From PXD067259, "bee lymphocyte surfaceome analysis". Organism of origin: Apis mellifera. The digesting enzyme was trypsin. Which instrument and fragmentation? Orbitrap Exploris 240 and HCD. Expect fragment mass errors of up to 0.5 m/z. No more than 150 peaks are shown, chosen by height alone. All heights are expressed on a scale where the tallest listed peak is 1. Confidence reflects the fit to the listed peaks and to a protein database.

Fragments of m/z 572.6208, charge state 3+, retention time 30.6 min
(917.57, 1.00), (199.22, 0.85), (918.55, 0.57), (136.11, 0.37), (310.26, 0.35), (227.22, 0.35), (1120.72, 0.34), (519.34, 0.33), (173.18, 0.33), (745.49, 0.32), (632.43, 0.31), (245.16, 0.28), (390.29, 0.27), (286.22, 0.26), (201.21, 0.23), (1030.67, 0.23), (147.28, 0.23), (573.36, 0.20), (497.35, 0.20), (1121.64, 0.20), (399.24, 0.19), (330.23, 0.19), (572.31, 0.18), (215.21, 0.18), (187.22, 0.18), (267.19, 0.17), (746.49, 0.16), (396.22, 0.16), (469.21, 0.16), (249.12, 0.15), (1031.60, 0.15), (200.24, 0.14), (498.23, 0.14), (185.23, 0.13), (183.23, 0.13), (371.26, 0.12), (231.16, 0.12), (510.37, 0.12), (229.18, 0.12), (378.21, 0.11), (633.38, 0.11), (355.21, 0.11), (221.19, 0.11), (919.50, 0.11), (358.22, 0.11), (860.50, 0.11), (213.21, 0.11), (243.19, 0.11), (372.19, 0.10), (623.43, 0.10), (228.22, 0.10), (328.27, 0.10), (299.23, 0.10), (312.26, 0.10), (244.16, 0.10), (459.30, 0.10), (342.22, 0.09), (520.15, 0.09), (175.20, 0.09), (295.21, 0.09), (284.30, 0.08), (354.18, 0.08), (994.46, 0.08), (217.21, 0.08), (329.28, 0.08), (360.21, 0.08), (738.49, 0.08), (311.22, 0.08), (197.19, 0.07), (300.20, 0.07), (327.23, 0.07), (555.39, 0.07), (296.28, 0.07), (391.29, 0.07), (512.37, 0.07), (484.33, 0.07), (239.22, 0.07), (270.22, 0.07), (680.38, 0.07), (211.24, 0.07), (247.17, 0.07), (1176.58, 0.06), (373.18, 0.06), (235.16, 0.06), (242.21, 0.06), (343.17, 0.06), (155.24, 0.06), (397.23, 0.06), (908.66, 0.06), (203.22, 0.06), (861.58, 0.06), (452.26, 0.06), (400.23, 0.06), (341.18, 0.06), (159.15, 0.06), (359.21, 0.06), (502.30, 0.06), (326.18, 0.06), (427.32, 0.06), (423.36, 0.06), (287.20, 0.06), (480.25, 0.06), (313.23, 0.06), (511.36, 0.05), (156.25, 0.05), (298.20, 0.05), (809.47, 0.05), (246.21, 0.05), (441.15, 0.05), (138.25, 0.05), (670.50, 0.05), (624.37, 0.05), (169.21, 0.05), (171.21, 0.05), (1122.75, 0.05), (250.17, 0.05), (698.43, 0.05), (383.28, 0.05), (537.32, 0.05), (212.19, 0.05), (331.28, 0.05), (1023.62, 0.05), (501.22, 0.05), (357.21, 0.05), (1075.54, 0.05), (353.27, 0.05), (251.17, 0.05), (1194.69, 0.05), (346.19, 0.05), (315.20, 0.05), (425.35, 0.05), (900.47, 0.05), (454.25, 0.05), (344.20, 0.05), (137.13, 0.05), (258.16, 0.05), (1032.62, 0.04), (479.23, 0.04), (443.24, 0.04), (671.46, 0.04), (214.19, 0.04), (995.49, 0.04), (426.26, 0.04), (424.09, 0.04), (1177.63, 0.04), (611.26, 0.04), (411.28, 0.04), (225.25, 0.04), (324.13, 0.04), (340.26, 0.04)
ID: VTEEHPDGLDLSLYK 99%
Elemental formula: C76H118N18O27 | Error: -0.5 ppm | Bonds covered: 12 of 14 | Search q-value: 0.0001 | Protein match: Uncharacterized protein (408347, A0A7M7R2M2) | Residues: 410-424 | Neutral mass: 1714.841 Da | Stretches of unproven order: V1-T2, G8-L9
Labelled peaks: 147.28 = y1 | 310.26 = y2 | 423.36 = y3 | 510.37 = y4 | 623.43 = y5 | 738.49 = y6 | 908.66 = y8 | 1023.62 = y9 | 512.37 = y9 2+ | 1120.72 = y10 | 201.21 = b2 | 330.23 = b3 | 459.30 = b4 | 183.23 = b2-H2O | 173.18 = a2 | 312.26 = b3-H2O or y5 2+ | 136.11 = imm. Y | 511.36 = y4 iso1 | 624.37 = y5 iso1 | 1121.64 = y10 iso1